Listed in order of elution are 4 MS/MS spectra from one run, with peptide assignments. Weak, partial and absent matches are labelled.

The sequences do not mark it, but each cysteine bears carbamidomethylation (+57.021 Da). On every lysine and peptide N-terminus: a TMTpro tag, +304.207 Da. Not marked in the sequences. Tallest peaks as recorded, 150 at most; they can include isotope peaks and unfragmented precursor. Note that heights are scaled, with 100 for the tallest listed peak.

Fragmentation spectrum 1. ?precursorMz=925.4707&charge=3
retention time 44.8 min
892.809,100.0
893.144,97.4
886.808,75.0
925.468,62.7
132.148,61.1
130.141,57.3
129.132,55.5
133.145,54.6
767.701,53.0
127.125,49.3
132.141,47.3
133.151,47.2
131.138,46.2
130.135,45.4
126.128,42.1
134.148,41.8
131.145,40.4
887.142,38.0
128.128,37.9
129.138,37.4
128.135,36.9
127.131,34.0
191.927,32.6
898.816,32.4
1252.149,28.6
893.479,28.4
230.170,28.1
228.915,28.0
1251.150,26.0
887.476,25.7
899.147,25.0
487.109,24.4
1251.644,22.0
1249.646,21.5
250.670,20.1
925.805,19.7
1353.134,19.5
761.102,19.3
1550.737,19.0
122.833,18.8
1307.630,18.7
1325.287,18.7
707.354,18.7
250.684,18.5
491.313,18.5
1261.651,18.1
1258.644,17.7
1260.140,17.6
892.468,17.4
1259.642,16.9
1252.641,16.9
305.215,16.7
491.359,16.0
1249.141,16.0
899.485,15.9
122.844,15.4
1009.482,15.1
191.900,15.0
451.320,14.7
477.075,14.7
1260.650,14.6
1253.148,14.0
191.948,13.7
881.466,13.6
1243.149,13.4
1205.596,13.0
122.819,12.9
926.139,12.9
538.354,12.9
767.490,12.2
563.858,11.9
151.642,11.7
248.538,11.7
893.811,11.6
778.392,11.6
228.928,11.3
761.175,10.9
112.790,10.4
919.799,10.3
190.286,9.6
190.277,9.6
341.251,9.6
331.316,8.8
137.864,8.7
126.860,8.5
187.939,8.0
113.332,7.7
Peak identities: 451.320 (y1) | 538.354 (y2) | 707.354 (b4) | 778.392 (b5) | 1009.482 (b8) | 1205.596 (b10) | 563.858 (y5-H3PO4 2+) | 892.809 (prec-H3PO4 3+) | 919.799 (prec-NH3 3+) | 925.468 (prec 3+) | 305.215 (intact tag) | 126.128 (reporter ion) | 127.125 (reporter ion) | 127.131 (reporter ion) | 128.128 (reporter ion) | 128.135 (reporter ion) | 129.132 (reporter ion) | 129.138 (reporter ion) | 130.135 (reporter ion) | 130.141 (reporter ion) | 131.138 (reporter ion) | 131.145 (reporter ion) | 132.141 (reporter ion) | 132.148 (reporter ion) | 133.145 (reporter ion) | 133.151 (reporter ion) | 134.148 (reporter ion) | 893.144 (prec-H3PO4 3+ iso1) | 893.479 (prec-H3PO4 3+ iso2) | 893.811 (prec-H3PO4 3+ iso3) | 925.805 (prec 3+ iso1) | 926.139 (prec 3+ iso2)
Rank 1: ADSEASSGPVTEDKSS[Phospho]SK
Confidence: tentative
Other candidates: ADSEASSGPVTEDKS[Phospho]SSK [speculative]
Positional isomers that this scan does not fully resolve.

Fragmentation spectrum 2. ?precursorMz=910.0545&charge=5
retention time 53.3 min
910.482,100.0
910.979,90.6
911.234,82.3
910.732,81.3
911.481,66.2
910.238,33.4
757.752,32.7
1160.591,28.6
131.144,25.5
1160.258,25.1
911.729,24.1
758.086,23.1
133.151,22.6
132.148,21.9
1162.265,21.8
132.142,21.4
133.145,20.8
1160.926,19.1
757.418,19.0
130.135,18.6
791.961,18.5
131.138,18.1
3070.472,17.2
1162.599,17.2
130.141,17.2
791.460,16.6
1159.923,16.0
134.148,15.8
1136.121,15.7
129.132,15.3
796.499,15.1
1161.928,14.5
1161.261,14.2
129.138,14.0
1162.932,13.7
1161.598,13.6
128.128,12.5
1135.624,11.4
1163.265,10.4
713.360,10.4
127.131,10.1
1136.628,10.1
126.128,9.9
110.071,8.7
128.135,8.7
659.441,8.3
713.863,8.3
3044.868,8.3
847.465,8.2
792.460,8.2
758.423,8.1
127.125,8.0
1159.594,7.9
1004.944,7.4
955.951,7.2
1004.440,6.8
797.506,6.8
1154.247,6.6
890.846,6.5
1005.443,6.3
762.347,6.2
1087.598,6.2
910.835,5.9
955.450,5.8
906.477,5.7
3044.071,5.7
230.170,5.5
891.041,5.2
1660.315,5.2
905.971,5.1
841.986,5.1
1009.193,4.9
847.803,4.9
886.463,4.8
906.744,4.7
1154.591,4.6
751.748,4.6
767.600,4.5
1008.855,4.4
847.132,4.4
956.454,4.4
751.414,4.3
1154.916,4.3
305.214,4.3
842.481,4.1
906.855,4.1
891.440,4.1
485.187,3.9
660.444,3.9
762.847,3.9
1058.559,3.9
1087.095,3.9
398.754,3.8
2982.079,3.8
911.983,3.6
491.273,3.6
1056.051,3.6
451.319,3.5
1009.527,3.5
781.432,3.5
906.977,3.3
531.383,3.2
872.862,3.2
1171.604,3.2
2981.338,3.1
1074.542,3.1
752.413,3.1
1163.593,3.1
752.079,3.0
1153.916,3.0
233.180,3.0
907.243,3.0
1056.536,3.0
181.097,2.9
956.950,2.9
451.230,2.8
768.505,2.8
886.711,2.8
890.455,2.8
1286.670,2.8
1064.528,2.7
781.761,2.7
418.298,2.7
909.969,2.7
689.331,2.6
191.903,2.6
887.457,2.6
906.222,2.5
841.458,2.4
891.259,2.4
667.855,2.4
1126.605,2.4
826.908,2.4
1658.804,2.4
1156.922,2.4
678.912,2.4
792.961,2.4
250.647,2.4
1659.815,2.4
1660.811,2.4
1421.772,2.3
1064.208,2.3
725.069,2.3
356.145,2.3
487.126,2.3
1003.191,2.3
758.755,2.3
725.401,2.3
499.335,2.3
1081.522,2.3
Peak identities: 451.319 (y1) | 499.335 (y4 2+) | 791.460 (y9 2+) | 841.986 (y10 2+) | 1087.095 (y15 2+) | 725.069 (y15 3+) | 1135.624 (y16 2+) | 757.418 (y16 3+) | 847.132 (y19 3+) | 418.298 (b1) | 531.383 (b2) | 659.441 (b3) | 796.499 (b4) | 398.754 (b4 2+) | 762.347 (b10 2+) | 1004.440 (b14 2+) | 713.360 (b10-H3PO4 2+) | 768.505 (a4) | 890.455 (prec-H3PO4 5+) | 356.145 (PEE internal) | 451.230 (PPAGQ internal) | 485.187 (PEEE internal) | 110.071 (imm. H) | 305.214 (intact tag) | 126.128 (reporter ion) | 127.125 (reporter ion) | 127.131 (reporter ion) | 128.128 (reporter ion) | 128.135 (reporter ion) | 129.132 (reporter ion) | 129.138 (reporter ion) | 130.135 (reporter ion) | 130.141 (reporter ion) | 131.138 (reporter ion) | 131.144 (reporter ion) | 132.142 (reporter ion) | 132.148 (reporter ion) | 133.145 (reporter ion) | 133.151 (reporter ion) | 134.148 (reporter ion) | 660.444 (b3 iso1) | 713.863 (b10-H3PO4 2+ iso1) | 725.401 (y15 3+ iso1) | 757.752 (y16 3+ iso1) | 758.086 (y16 3+ iso2) | 758.423 (y16 3+ iso3) | 762.847 (b10 2+ iso1) | 791.961 (y9 2+ iso1) | 792.460 (y9 2+ iso2) | 792.961 (y9 2+ iso3) | 797.506 (b4 iso1) | 842.481 (y10 2+ iso1) | 847.465 (y19 3+ iso1) | 847.803 (y19 3+ iso2) | 1004.944 (b14 2+ iso1) | 1005.443 (b14 2+ iso2) | 1087.598 (y15 2+ iso1) | 1136.121 (y16 2+ iso1) | 1136.628 (y16 2+ iso2)
Rank 1: LLQHPS[Phospho]TCSDPEEEPTAPPAGQHTPETQEGGKK
Confidence: tentative
Other candidates: LLQHPSTCS[Phospho]DPEEEPTAPPAGQHTPETQEGGKK [speculative]; LLQHPST[Phospho]CSDPEEEPTAPPAGQHTPETQEGGKK [speculative]
Positional isomers that this scan does not fully resolve.

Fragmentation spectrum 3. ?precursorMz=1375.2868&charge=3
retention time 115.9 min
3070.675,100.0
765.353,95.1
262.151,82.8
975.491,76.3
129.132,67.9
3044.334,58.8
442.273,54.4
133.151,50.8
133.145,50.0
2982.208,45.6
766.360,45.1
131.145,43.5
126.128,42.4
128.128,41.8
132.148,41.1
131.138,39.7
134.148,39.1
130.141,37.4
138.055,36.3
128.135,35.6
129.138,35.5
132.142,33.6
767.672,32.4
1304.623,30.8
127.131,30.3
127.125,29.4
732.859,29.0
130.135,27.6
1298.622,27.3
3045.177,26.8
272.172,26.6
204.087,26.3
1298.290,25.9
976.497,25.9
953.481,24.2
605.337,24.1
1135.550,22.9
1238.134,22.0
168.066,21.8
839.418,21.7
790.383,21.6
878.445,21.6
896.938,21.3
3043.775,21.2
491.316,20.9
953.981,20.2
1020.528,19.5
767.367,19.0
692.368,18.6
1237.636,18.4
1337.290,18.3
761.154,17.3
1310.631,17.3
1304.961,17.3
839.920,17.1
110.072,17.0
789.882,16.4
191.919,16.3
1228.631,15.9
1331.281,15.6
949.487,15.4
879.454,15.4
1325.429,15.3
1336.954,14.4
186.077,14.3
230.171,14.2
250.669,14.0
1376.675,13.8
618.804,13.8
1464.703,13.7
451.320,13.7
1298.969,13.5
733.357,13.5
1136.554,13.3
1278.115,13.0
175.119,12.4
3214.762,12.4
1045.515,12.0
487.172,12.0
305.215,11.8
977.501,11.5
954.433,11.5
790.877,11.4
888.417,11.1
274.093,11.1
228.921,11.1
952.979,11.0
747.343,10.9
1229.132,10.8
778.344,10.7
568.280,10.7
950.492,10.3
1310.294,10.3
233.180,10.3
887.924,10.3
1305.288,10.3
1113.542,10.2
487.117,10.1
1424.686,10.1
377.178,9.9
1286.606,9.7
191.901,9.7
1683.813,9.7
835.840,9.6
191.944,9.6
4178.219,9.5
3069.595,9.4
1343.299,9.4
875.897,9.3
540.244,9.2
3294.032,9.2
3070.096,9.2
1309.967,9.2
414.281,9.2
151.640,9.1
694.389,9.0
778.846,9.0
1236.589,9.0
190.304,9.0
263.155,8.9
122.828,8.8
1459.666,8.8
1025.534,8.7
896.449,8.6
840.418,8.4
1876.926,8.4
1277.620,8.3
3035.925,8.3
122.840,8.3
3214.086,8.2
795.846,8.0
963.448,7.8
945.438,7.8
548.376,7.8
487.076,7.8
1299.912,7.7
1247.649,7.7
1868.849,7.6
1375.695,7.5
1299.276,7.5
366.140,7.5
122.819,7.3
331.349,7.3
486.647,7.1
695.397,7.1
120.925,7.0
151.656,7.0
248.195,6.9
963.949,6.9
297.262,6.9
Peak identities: 175.119 (y1) | 262.151 (y2) | 377.178 (y3) | 540.244 (y4) | 765.353 (y6) | 975.491 (y8) | 835.840 (y14 2+) | 442.273 (b1) | 605.337 (b2) | 692.368 (b3) | 878.445 (b4) | 949.487 (b5) | 1020.528 (b6) | 1135.550 (b7) | 568.280 (b7 2+) | 1236.589 (b8) | 618.804 (b8 2+) | 1464.703 (b10) | 732.859 (b10 2+) | 789.882 (b11 2+) | 839.418 (b12 2+) | 952.979 (b14 2+) | 747.343 (y6-H2O) | 887.924 (b13-NH3 2+) | 414.281 (a1) | 110.072 (imm. H) | 305.215 (intact tag) | 126.128 (reporter ion) | 127.125 (reporter ion) | 127.131 (reporter ion) | 128.128 (reporter ion) | 128.135 (reporter ion) | 129.132 (reporter ion) | 129.138 (reporter ion) | 130.135 (reporter ion) | 130.141 (reporter ion) | 131.138 (reporter ion) | 131.145 (reporter ion) | 132.142 (reporter ion) | 132.148 (reporter ion) | 133.145 (reporter ion) | 133.151 (reporter ion) | 134.148 (reporter ion) | 263.155 (y2 iso1) | 733.357 (b10 2+ iso1) | 766.360 (y6 iso1) | 767.367 (y6 iso2) | 790.383 (b11 2+ iso1) | 790.877 (b11 2+ iso2) | 839.920 (b12 2+ iso1) | 840.418 (b12 2+ iso2) | 879.454 (b4 iso1) | 950.492 (b5 iso1) | 953.481 (b14 2+ iso1) | 953.981 (b14 2+ iso2) | 976.497 (y8 iso1) | 977.501 (y8 iso2) | 1136.554 (b7 iso1)
Rank 1: HYSWAADTLDNVNLVSS[Phospho]PVHSGCSS[Phospho]PLPQYDSR
Confidence: speculative
Other candidates: HYSWAADTLDNVNLVSS[Phospho]PVHS[Phospho]GCSSPLPQYDSR [speculative]; HYSWAADTLDNVNLVS[Phospho]SPVHSGCSS[Phospho]PLPQYDSR [speculative]; HYSWAADTLDNVNLVSSPVHS[Phospho]GCSS[Phospho]PLPQYDSR [speculative]
Positional isomers that this scan does not fully resolve.

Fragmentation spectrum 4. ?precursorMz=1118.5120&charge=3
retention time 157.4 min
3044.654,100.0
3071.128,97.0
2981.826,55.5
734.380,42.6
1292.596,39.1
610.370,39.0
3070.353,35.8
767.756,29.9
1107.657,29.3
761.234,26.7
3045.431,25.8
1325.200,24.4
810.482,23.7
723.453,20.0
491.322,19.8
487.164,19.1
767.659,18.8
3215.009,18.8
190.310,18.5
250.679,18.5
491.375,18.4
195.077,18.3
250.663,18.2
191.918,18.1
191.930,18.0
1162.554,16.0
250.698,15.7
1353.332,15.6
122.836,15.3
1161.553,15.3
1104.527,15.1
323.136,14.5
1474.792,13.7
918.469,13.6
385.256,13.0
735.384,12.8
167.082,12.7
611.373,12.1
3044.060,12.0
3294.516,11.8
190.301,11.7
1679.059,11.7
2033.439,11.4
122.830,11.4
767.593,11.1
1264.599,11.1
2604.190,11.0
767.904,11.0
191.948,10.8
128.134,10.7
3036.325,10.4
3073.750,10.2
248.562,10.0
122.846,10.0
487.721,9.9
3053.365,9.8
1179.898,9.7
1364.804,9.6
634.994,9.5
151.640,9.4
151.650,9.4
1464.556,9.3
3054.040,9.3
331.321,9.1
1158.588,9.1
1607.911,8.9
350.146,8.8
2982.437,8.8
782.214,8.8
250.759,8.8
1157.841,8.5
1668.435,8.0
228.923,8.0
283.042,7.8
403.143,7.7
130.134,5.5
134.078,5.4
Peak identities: 385.256 (y3) | 610.370 (y5) | 723.453 (y6) | 810.482 (y7) | 1107.657 (y10) | 734.380 (b3) | 918.469 (b5) | 1104.527 (b7) | 1161.553 (b8) | 1292.596 (b9) | 1474.792 (y14-H3PO4) | 1264.599 (a9) | 128.134 (reporter ion) | 130.134 (reporter ion) | 611.373 (y5 iso1) | 735.384 (b3 iso1) | 1162.554 (b8 iso1)
Rank 1: WQDPSADGMPS[Phospho]PQPSS[Phospho]NPSLSLPQPLR
Confidence: tentative
Other candidates: WQDPSADGMPS[Phospho]PQPS[Phospho]SNPSLSLPQPLR [tentative]
Positional isomers that this scan does not fully resolve.

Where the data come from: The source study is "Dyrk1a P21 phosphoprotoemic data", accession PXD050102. Sample species: Mus musculus. The study characterises knock-in mice carrying a human autism-linked Dyrk1a frameshift mutation (I48K) and tests whether early chronic lithium treatment rescues their phenotypes. Whole-brain phospho-proteomes were compared between wild-type and mutant mice, vehicle- or lithium-treated, at postnatal day 21. Only two fraction runs are deposited, so each run likely holds several conditions. Whole brains snap-frozen, trypsin-digested, fractionated by solid-phase extraction; phosphopeptides enriched by site-specific antibody immunoaffinity (protein A beads); LC-MS/MS on Orbitrap Fusion. Sample conditions: material: whole brain; time: postnatal day 21; extract: phosphopeptide immunoaffinity enrichment. The enzyme used for digestion was trypsin. Run on Orbitrap Fusion, fragmented with HCD.